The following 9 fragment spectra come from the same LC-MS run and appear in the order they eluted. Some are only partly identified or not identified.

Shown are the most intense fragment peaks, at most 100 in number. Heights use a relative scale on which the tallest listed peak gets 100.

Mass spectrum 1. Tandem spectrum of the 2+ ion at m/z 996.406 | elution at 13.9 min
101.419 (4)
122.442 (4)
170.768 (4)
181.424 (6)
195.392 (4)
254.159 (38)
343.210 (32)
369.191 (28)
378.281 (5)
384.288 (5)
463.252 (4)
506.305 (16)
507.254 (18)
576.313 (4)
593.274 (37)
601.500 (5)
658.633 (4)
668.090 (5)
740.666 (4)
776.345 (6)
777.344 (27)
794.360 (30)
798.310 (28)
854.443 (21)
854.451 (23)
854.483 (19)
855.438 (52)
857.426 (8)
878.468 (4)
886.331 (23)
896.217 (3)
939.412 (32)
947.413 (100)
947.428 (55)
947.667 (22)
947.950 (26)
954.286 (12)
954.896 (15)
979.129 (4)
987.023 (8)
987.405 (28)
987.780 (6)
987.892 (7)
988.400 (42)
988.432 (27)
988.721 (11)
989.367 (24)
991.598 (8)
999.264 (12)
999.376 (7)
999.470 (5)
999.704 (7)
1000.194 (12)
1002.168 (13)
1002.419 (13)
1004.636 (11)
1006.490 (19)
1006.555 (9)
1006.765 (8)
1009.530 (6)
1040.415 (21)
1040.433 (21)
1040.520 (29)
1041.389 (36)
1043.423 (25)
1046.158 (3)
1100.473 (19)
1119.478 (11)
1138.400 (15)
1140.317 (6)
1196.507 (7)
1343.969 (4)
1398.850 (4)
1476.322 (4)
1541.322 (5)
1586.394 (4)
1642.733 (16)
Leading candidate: RPDHSGGS(ph)PS(ph)PPTSEPAR
Estimated confidence: 35%
Competing matches: RPDHSGGSPS(ph)PPTS(ph)EPAR (30%); RPDHSGGSPS(ph)PPT(ph)SEPAR (10%); RPDHS(ph)GGSPS(ph)PPTSEPAR (10%)
The fragments leave the site open.
Organism: Homo sapiens
Ions assigned, taking the likeliest candidate:
b2: 254.16
y3: 343.21
b3: 369.19
b5: 593.27
b8-H3PO4: 776.35
y8: 854.44
p-H3PO4++: 947.41
p-H2O++: 987.41
p-NH3++: 987.89
b10-H3PO4: 1040.42
y10-H2O: 1100.47

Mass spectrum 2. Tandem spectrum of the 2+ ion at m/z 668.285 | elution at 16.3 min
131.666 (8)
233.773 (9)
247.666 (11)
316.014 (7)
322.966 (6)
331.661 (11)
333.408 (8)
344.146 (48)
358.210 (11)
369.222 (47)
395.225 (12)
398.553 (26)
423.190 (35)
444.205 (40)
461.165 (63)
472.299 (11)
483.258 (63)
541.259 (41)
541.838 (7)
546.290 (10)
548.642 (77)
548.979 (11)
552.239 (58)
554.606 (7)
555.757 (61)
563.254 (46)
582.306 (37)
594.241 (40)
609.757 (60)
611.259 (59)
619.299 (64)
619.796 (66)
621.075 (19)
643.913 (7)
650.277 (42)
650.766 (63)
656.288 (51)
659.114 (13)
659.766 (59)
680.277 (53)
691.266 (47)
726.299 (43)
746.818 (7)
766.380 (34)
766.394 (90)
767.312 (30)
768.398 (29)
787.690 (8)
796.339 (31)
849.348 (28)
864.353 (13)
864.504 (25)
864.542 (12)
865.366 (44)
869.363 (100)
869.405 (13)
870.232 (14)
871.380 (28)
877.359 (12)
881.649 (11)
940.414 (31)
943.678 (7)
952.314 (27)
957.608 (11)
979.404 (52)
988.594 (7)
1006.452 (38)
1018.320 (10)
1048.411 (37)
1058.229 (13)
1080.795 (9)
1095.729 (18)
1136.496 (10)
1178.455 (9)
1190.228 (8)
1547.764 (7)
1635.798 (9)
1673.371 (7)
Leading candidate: LEDNPSSGS(ph)PPR
Estimated confidence: 75%
Competing matches: LEDNPSS(ph)GSPPR (10%)
The fragments leave the site open.
Organism: Homo sapiens
Ions assigned, taking the likeliest candidate:
y3: 369.22
b5-NH3: 552.24
y6-H3PO4: 582.31
p-H3PO4++: 619.30
p-H3PO4++ M+1: 619.80
b6: 656.29
p-NH3++: 659.77
y6: 680.28
b7-NH3: 726.30
y8-H3PO4: 766.38
y7: 767.31
y8: 864.35
b9-H3PO4: 869.36

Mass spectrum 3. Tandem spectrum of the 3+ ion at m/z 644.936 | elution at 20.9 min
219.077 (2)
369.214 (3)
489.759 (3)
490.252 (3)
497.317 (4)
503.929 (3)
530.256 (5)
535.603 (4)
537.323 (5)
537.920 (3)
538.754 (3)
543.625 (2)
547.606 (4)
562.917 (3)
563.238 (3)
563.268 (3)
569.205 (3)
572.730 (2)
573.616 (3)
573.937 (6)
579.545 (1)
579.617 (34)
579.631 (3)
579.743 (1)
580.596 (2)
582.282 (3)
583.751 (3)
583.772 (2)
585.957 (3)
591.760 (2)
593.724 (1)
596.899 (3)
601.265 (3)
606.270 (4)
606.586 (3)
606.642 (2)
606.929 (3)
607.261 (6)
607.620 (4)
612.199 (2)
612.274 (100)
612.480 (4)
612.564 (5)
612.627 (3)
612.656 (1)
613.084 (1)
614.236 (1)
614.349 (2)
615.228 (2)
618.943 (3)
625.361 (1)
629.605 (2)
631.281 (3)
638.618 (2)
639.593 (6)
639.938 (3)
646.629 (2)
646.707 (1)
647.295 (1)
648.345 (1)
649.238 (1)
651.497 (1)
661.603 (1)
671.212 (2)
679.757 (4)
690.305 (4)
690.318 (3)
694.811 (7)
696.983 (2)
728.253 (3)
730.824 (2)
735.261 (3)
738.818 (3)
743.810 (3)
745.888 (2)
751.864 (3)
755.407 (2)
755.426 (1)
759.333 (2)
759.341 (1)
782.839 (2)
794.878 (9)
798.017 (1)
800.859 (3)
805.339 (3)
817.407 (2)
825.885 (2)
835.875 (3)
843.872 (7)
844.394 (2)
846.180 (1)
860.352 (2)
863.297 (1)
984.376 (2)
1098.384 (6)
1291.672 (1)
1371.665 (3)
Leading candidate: DMSLKDS(ph)GSDLS(ph)HRPK
Estimated confidence: 65%
Competing matches: DMSLKDS(ph)GS(ph)DLSHRPK (25%)
The fragments leave the site open.
Organism: Homo sapiens
Ions assigned, taking the likeliest candidate:
a2: 219.08
y9-H3PO4++: 489.76
y4: 537.32
y9++: 538.75
y14+++: 562.92
p-H3PO4+++: 612.27
y11++: 679.76
b6: 690.32
y12-H3PO4++: 694.81
y12++: 743.81
b7-H3PO4: 759.33
y14-H3PO4++: 794.88
y6: 817.41
y14++: 843.87
b10-H2O: 1098.38

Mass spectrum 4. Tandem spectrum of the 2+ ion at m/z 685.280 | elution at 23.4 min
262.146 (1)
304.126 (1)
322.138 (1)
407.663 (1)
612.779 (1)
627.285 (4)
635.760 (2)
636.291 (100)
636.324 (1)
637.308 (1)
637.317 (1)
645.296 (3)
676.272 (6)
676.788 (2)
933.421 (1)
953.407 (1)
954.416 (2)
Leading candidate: SSFFSDRGS(ph)GSR
Estimated confidence: 55%
Competing matches: SSFFSDRGSGS(ph)R (15%); SSFFS(ph)DRGSGSR (10%)
The fragments leave the site open.
Organism: Homo sapiens
Ions assigned, taking the likeliest candidate:
y2: 262.15
b3-H2O: 304.13
b3: 322.14
y7++: 407.66
p-H3PO4++: 636.29
p-H2O++: 676.27
b9-H3PO4: 953.41

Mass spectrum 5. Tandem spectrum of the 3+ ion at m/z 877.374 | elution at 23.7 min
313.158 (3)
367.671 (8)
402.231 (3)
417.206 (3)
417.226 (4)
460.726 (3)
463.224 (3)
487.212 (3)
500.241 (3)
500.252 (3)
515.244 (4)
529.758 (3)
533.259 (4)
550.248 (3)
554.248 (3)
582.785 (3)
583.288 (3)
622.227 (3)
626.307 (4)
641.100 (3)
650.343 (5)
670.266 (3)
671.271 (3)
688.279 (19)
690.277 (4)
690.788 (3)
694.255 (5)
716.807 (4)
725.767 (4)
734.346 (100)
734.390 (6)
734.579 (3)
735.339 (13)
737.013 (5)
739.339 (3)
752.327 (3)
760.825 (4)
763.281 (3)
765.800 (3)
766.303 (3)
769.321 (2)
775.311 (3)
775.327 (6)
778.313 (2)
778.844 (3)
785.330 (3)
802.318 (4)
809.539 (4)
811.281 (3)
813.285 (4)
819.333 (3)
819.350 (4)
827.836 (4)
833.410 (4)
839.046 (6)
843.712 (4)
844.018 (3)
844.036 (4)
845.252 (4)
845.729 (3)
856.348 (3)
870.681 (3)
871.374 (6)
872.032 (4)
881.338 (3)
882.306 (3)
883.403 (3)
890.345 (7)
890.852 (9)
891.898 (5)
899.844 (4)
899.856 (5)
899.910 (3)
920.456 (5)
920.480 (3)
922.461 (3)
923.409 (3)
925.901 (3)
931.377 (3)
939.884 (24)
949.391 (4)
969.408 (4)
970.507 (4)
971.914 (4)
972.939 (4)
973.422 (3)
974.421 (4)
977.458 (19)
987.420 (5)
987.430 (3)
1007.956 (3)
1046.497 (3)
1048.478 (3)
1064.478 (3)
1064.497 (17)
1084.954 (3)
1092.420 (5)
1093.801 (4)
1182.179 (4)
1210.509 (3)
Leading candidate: SPSEESAPTTS(ph)PESVSGSVPSSGSSGR
Estimated confidence: 45%
Competing matches: SPSEESAPTTSPES(ph)VSGSVPSSGSSGR (40%)
The fragments leave the site open.
Organism: Homo sapiens
Ions assigned, taking the likeliest candidate:
y8++: 367.67
y9++: 417.21
y10++: 460.73
y5: 463.22
y6: 550.25
b7-H2O: 670.27
b7: 688.28
y8: 734.35
b8: 785.33
y9: 833.41
p-H2O+++: 871.37
y10: 920.46
y19++: 923.41
b10-H2O: 969.41
y20++: 971.91
y11: 977.46
b10: 987.43
y12-H2O: 1046.50
y12: 1064.50

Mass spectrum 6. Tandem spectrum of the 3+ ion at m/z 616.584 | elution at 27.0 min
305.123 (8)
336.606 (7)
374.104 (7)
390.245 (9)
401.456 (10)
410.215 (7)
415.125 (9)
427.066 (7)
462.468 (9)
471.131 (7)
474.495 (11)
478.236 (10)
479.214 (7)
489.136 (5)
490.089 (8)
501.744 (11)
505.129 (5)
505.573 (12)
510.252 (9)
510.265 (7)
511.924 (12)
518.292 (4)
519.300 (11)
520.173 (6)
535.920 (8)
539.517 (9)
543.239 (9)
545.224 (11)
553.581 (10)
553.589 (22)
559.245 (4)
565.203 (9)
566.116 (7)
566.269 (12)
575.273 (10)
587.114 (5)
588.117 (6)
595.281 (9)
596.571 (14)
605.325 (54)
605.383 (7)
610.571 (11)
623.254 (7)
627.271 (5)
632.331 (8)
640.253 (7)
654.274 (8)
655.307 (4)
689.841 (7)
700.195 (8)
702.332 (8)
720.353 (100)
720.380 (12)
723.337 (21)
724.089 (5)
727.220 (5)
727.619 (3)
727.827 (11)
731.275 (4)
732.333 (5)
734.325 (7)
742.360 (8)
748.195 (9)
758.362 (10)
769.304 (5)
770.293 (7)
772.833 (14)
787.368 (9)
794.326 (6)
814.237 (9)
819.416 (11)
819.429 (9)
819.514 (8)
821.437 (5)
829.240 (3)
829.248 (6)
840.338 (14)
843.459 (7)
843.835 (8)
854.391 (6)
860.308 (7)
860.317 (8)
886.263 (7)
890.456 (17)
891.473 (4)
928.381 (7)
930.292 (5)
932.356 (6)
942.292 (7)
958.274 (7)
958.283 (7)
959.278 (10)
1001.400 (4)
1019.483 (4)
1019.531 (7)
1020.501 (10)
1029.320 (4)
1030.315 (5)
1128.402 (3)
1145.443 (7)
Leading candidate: SGC(cam)S(ph)DLEEAVDSGADKK
Estimated confidence: 85%
Competing matches: S(ph)GC(cam)SDLEEAVDSGADKK (15%)
The fragments leave the site open.
Mods: carbamidomethylation on C3 and phosphorylation on S4
Organism: Homo sapiens
Ions assigned, taking the likeliest candidate:
y8++: 410.22
b5-H3PO4: 489.14
y10-NH3++: 501.74
y10++: 510.25
y5: 518.29
b5: 587.11
y6: 605.33
p-H2O+++: 610.57
b6: 700.20
y7-H2O: 702.33
y7: 720.35
y14-H3PO4++: 723.34
b7-H3PO4: 731.28
y8: 819.42
b7: 829.24
y15-NH3++: 843.84
b8-H3PO4: 860.31
y9: 890.46
a8: 930.29
b8: 958.28
y10: 1019.48
b9: 1029.32
b9 M+1: 1030.32
b10: 1128.40
b11-H3PO4: 1145.44

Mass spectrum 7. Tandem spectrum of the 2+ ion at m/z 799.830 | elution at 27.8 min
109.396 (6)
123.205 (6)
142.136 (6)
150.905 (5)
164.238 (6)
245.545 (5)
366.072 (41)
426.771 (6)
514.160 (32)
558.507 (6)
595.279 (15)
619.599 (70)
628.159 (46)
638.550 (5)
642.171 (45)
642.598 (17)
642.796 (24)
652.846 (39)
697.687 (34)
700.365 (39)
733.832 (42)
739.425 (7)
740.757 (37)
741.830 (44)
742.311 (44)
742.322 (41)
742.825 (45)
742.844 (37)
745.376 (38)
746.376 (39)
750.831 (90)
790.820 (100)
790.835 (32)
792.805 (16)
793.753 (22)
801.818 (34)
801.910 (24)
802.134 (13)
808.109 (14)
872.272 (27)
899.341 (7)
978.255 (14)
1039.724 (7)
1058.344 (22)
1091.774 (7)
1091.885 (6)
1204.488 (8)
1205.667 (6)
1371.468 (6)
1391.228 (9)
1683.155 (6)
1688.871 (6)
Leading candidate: SPPPESM(ox)DT(ph)PTSTR
Estimated confidence: 25%
Competing matches: SPPPESM(ox)DTPTS(ph)TR (15%); SPPPESM(ox)DTPTST(ph)R (10%); SPPPESM(ox)DTPT(ph)STR (10%)
The fragments leave the site open.
Ions assigned, taking the likeliest candidate:
b6: 595.28
b7: 742.31
p-H3PO4++: 750.83
p-H2O++: 790.82

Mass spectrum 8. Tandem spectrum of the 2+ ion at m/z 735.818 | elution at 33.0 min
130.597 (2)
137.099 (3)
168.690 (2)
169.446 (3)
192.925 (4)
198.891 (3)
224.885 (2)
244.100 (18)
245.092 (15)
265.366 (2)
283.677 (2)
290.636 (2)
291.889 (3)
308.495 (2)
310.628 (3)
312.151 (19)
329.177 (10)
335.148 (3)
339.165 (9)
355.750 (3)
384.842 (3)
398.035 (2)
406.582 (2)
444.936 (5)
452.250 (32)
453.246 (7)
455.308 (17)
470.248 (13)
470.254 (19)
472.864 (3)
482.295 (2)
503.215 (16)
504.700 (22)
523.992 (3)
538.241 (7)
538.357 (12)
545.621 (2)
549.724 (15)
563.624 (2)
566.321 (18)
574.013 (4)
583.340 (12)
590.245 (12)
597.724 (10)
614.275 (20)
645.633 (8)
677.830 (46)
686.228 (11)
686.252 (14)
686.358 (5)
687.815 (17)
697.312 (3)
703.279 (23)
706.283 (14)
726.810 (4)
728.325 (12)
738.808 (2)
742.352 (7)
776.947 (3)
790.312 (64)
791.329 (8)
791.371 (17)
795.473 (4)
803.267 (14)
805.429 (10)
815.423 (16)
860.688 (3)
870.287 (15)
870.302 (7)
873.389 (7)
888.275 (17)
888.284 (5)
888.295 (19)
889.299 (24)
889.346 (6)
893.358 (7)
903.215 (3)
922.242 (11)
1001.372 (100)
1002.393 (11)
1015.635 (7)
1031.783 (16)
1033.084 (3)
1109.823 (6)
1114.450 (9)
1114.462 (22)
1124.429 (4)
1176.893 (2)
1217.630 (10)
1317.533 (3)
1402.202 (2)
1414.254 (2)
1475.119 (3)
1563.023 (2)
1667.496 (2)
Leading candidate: ENLLLSDS(ph)PSC(cam)R
Estimated confidence: 80%
Competing matches: ENLLLSDSPS(ph)C(cam)R (20%)
The fragments leave the site open.
Organism: Homo sapiens
Ions assigned, taking the likeliest candidate:
a3: 329.18
y2: 335.15
b3-H2O: 339.17
b4-H2O: 452.25
b4: 470.25
b5-NH3: 566.32
b5: 583.34
y10++: 614.28
y5: 686.23
y6-H3PO4: 703.28
p-H2O++: 726.81
y7-H3PO4: 790.31
y7-H2O: 870.29
y7: 888.30
y8: 1001.37
y9: 1114.46

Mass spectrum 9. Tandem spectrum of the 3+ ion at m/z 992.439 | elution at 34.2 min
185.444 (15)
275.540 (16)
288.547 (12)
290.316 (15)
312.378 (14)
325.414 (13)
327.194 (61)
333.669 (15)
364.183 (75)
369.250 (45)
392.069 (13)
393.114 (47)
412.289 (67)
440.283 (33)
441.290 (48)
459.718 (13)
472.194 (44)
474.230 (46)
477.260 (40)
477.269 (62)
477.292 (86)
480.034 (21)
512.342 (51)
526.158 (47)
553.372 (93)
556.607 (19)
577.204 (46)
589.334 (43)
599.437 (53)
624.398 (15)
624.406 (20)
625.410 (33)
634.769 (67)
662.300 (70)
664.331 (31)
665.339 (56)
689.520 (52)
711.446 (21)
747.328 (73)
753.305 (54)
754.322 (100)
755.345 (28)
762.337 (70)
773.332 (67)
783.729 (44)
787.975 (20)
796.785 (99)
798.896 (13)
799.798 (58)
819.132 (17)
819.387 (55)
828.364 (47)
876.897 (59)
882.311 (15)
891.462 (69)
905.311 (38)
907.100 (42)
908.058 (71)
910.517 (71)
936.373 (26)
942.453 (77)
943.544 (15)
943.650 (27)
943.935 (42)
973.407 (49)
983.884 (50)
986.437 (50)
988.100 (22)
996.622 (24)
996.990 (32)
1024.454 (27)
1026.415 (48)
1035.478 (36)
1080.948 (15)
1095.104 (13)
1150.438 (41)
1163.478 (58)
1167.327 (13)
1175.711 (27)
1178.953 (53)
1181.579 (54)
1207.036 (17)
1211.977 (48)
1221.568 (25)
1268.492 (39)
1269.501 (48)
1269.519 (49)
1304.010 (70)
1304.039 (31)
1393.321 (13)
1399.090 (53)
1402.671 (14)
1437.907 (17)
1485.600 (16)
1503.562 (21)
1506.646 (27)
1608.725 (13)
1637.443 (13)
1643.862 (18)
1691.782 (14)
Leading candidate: LAALALASSENSSSTPEEC(cam)EEMS(ph)EKPK
Estimated confidence: 45%
Competing matches: LAALALASSENSSST(ph)PEEC(cam)EEMSEKPK (5%)
The fragments leave the site open.
Ions assigned, taking the likeliest candidate:
b4: 369.25
a5: 412.29
b5: 440.28
b6: 553.37
b7: 624.41
b8: 711.45
p-H2O+++: 986.44
y21++: 1211.98
y22++: 1268.49
y23++: 1304.04

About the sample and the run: The sample originates from Homo sapiens. Experimental condition: strain: HEK293T; material: cell lysate; extract: TiO2 phosphopeptide enrichment. Enzymatic digestion was performed using trypsin.